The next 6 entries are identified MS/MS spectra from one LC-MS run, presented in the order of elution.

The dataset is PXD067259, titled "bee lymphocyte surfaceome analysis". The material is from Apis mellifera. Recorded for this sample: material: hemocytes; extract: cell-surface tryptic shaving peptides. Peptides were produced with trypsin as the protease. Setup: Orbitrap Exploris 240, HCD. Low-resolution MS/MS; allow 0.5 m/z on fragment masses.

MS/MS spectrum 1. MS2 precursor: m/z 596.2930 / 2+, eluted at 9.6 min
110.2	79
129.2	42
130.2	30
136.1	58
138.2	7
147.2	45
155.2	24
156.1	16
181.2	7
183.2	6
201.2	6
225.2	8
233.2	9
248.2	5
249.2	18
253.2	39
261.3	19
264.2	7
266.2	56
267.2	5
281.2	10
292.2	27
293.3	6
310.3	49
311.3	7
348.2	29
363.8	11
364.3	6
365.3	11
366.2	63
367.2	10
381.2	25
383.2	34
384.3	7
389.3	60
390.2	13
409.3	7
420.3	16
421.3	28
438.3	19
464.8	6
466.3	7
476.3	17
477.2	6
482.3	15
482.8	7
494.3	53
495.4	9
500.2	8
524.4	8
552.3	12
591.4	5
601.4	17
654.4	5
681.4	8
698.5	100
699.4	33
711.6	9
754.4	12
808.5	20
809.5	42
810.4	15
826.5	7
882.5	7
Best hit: LDHQPYQYK
Chance of being right: 99%
Modifications: none | Residues whose order the peaks leave open: L1-D2
Annotated peaks:
110.2	79	immonium H
129.2	42	y(1)-H2O
130.2	30	none
136.1	58	immonium Y
138.2	7	none
147.2	45	y(1)
155.2	24	none
156.1	16	none
181.2	7	none
183.2	6	none
201.2	6	a(2)
225.2	8	none
233.2	9	none
248.2	5	none
249.2	18	none
253.2	39	none
261.3	19	none
264.2	7	none
266.2	56	none
267.2	5	none
281.2	10	none
292.2	27	y(2)-H2O
293.3	6	none
310.3	49	y(2)
311.3	7	none
348.2	29	b(3)-H2O
363.8	11	none
364.3	6	none
365.3	11	none
366.2	63	b(3)
367.2	10	b(3) isotope
381.2	25	none
383.2	34	none
384.3	7	none
389.3	60	none
390.2	13	none
409.3	7	none
420.3	16	y(3)-H2O
421.3	28	y(3)-NH3
438.3	19	y(3)
464.8	6	none
466.3	7	a(4)
476.3	17	b(4)-H2O
477.2	6	none
482.3	15	y(7)^2
482.8	7	none
494.3	53	b(4)
495.4	9	b(4) isotope
500.2	8	none
524.4	8	none
552.3	12	none
591.4	5	b(5)
601.4	17	y(4)
654.4	5	none
681.4	8	y(5)-NH3
698.5	100	y(5)
699.4	33	y(5) isotope
711.6	9	none
754.4	12	b(6)
808.5	20	y(6)-H2O
809.5	42	y(6)-NH3
810.4	15	y(6)-NH3 isotope
826.5	7	y(6)
882.5	7	b(7)

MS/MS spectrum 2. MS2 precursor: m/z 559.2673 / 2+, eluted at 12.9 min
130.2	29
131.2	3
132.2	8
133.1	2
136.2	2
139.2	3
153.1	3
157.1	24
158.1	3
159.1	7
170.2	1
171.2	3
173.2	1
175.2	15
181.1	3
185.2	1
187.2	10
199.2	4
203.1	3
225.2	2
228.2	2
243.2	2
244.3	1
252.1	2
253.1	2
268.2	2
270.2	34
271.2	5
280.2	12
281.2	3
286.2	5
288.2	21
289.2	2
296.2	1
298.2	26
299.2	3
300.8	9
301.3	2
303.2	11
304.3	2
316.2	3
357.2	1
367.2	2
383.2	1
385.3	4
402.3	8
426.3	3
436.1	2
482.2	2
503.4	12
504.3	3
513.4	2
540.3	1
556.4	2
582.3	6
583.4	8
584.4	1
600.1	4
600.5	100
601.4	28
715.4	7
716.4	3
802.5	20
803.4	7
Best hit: EWSDPTVQR
Chance of being right: 99%
Modifications: none | Residues whose order the peaks leave open: E1-W2
Annotated peaks:
130.2	29	none
131.2	3	none
132.2	8	none
133.1	2	none
136.2	2	none
139.2	3	none
153.1	3	none
157.1	24	y(1)-H2O
158.1	3	none
159.1	7	immonium W
170.2	1	none
171.2	3	none
173.2	1	none
175.2	15	y(1)
181.1	3	none
185.2	1	none
187.2	10	none
199.2	4	none
203.1	3	none
225.2	2	none
228.2	2	none
243.2	2	none
244.3	1	none
252.1	2	none
253.1	2	none
268.2	2	none
270.2	34	none
271.2	5	none
280.2	12	none
281.2	3	none
286.2	5	y(2)-NH3
288.2	21	a(2)
289.2	2	none
296.2	1	none
298.2	26	b(2)-H2O
299.2	3	none
300.8	9	y(5)^2
301.3	2	none
303.2	11	y(2)
304.3	2	none
316.2	3	b(2)
357.2	1	none
367.2	2	none
383.2	1	none
385.3	4	none
402.3	8	y(3)
426.3	3	none
436.1	2	none
482.2	2	none
503.4	12	y(4)
504.3	3	y(4) isotope
513.4	2	none
540.3	1	none
556.4	2	none
582.3	6	y(5)-H2O
583.4	8	y(5)-NH3
584.4	1	y(5)-NH3 isotope
600.1	4	none
600.5	100	y(5)
601.4	28	y(5) isotope
715.4	7	y(6)
716.4	3	b(6)
802.5	20	y(7)
803.4	7	y(7) isotope

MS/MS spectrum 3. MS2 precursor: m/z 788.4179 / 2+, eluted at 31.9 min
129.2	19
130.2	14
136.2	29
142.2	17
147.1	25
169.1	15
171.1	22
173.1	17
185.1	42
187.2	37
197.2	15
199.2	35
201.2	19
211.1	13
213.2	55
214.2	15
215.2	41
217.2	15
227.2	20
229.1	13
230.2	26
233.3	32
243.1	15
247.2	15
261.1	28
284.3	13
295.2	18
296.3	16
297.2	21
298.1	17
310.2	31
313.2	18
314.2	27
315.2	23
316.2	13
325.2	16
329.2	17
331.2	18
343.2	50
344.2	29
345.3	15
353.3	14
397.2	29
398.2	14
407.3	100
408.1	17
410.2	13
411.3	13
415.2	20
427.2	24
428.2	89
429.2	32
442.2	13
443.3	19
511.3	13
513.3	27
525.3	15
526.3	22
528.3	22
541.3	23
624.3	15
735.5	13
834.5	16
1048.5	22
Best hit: ITPDTTLVDNVPYK
Chance of being right: 99%
Modifications: none | Residues whose order the peaks leave open: I1-T2, P3-D4, T6-L7, D9-V11
Annotated peaks:
129.2	19	y(1)-H2O
130.2	14	none
136.2	29	immonium Y
142.2	17	none
147.1	25	y(1)
169.1	15	none
171.1	22	none
173.1	17	none
185.1	42	none
187.2	37	a(2)
197.2	15	b(2)-H2O
199.2	35	none
201.2	19	none
211.1	13	none
213.2	55	none
214.2	15	none
215.2	41	b(2)
217.2	15	none
227.2	20	none
229.1	13	none
230.2	26	none
233.3	32	none
243.1	15	none
247.2	15	none
261.1	28	none
284.3	13	a(3)
295.2	18	none
296.3	16	none
297.2	21	none
298.1	17	none
310.2	31	y(2)
313.2	18	none
314.2	27	none
315.2	23	none
316.2	13	none
325.2	16	none
329.2	17	none
331.2	18	none
343.2	50	none
344.2	29	none
345.3	15	none
353.3	14	none
397.2	29	none
398.2	14	none
407.3	100	y(3)
408.1	17	y(3) isotope
410.2	13	none
411.3	13	none
415.2	20	none
427.2	24	b(4)
428.2	89	none
429.2	32	none
442.2	13	none
443.3	19	none
511.3	13	none
513.3	27	none
525.3	15	none
526.3	22	none
528.3	22	b(5)
541.3	23	none
624.3	15	none
735.5	13	y(6)
834.5	16	y(7)
1048.5	22	y(9)

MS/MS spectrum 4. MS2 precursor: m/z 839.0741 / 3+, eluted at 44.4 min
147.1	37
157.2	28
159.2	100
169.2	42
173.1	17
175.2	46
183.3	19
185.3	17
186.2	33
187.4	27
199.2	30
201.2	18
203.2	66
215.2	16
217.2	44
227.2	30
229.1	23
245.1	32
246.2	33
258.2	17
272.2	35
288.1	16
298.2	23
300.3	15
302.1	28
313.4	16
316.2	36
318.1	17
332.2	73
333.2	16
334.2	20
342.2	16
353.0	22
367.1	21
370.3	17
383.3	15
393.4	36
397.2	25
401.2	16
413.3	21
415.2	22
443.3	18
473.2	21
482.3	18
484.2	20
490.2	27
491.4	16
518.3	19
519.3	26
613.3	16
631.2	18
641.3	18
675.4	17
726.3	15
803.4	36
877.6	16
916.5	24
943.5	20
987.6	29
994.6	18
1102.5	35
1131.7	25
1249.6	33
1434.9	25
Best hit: SDEWILMSGDHIHHTYSIFVK
Chance of being right: 90%
Modifications: none | Residues whose order the peaks leave open: S1-D2, L6-I12, H14-I18
Annotated peaks:
147.1	37	y(1)
157.2	28	none
159.2	100	immonium W
169.2	42	none
173.1	17	none
175.2	46	a(2)
183.3	19	none
185.3	17	none
186.2	33	none
187.4	27	none
199.2	30	none
201.2	18	none
203.2	66	b(2)
215.2	16	none
217.2	44	none
227.2	30	none
229.1	23	y(2)-NH3
245.1	32	none
246.2	33	y(2)
258.2	17	none
272.2	35	none
288.1	16	none
298.2	23	none
300.3	15	none
302.1	28	none
313.4	16	none
316.2	36	b(5)^2
318.1	17	none
332.2	73	b(3)
333.2	16	none
334.2	20	none
342.2	16	none
353.0	22	none
367.1	21	none
370.3	17	none
383.3	15	none
393.4	36	y(3)
397.2	25	none
401.2	16	none
413.3	21	none
415.2	22	none
443.3	18	none
473.2	21	none
482.3	18	none
484.2	20	none
490.2	27	a(4)
491.4	16	none
518.3	19	b(4)
519.3	26	none
613.3	16	b(5)-H2O
631.2	18	b(5)
641.3	18	none
675.4	17	none
726.3	15	b(6)-H2O
803.4	36	none
877.6	16	y(15)-H2O^2
916.5	24	none
943.5	20	none
987.6	29	none
994.6	18	y(8)
1102.5	35	none
1131.7	25	y(9)
1249.6	33	none
1434.9	25	none

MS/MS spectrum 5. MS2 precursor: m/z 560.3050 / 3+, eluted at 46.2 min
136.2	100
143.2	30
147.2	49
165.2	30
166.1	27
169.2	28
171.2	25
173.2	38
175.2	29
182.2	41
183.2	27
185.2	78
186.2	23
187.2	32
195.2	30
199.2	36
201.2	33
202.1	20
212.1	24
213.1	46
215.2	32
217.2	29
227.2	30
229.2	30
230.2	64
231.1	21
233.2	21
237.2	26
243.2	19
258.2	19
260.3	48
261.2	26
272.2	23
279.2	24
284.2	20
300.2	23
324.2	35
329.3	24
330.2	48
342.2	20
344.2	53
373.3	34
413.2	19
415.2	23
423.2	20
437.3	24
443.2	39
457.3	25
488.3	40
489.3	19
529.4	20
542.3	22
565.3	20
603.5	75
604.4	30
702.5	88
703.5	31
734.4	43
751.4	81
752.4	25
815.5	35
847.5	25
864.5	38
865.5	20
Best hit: DNVVHGEILVDDLLK
Chance of being right: 99%
Modifications: none | Residues whose order the peaks leave open: D1-N2, V4-H5
Annotated peaks:
136.2	100	none
143.2	30	none
147.2	49	y(1)
165.2	30	none
166.1	27	none
169.2	28	none
171.2	25	none
173.2	38	none
175.2	29	none
182.2	41	none
183.2	27	none
185.2	78	none
186.2	23	none
187.2	32	y(3)^2
195.2	30	none
199.2	36	none
201.2	33	none
202.1	20	none
212.1	24	b(2)-H2O
213.1	46	none
215.2	32	none
217.2	29	none
227.2	30	none
229.2	30	none
230.2	64	b(2)
231.1	21	none
233.2	21	none
237.2	26	none
243.2	19	y(2)-NH3
258.2	19	none
260.3	48	y(2)
261.2	26	none
272.2	23	none
279.2	24	none
284.2	20	none
300.2	23	none
324.2	35	none
329.3	24	b(3)
330.2	48	none
342.2	20	none
344.2	53	none
373.3	34	y(3)
413.2	19	none
415.2	23	none
423.2	20	none
437.3	24	none
443.2	39	none
457.3	25	none
488.3	40	y(4)
489.3	19	none
529.4	20	y(9)^2
542.3	22	none
565.3	20	b(5)
603.5	75	y(5)
604.4	30	none
702.5	88	y(6)
703.5	31	y(6) isotope
734.4	43	none
751.4	81	b(7)
752.4	25	b(7) isotope
815.5	35	y(7)
847.5	25	none
864.5	38	b(8)
865.5	20	b(8) isotope

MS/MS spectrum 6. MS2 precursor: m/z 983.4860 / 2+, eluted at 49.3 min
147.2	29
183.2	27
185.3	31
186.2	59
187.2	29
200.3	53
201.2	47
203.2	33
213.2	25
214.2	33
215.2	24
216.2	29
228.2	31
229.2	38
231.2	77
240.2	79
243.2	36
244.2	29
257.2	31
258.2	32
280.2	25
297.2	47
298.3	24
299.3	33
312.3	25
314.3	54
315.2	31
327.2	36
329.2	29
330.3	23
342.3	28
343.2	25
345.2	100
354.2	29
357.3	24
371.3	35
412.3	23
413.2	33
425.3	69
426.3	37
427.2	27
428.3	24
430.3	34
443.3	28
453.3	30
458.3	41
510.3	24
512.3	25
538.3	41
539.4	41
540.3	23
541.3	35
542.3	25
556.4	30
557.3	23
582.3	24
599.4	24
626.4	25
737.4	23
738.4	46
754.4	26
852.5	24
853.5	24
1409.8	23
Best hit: TENIVNDVETLSFDEIK
Chance of being right: 90%
Modifications: none | Residues whose order the peaks leave open: T1-E2, N6-V8, E9-L11, S12-I16
Annotated peaks:
147.2	29	y(1)
183.2	27	none
185.3	31	none
186.2	59	none
187.2	29	none
200.3	53	none
201.2	47	none
203.2	33	a(2)
213.2	25	b(2)-H2O
214.2	33	none
215.2	24	none
216.2	29	none
228.2	31	none
229.2	38	none
231.2	77	b(2)
240.2	79	none
243.2	36	none
244.2	29	none
257.2	31	none
258.2	32	none
280.2	25	none
297.2	47	none
298.3	24	none
299.3	33	none
312.3	25	none
314.3	54	none
315.2	31	none
327.2	36	b(3)-H2O
329.2	29	none
330.3	23	none
342.3	28	none
343.2	25	none
345.2	100	b(3)
354.2	29	none
357.3	24	none
371.3	35	none
412.3	23	none
413.2	33	none
425.3	69	none
426.3	37	none
427.2	27	none
428.3	24	none
430.3	34	none
443.3	28	none
453.3	30	none
458.3	41	b(4)
510.3	24	none
512.3	25	none
538.3	41	none
539.4	41	none
540.3	23	none
541.3	35	y(9)^2
542.3	25	none
556.4	30	none
557.3	23	none
582.3	24	none
599.4	24	none
626.4	25	none
737.4	23	none
738.4	46	y(6)
754.4	26	none
852.5	24	none
853.5	24	none
1409.8	23	y(12)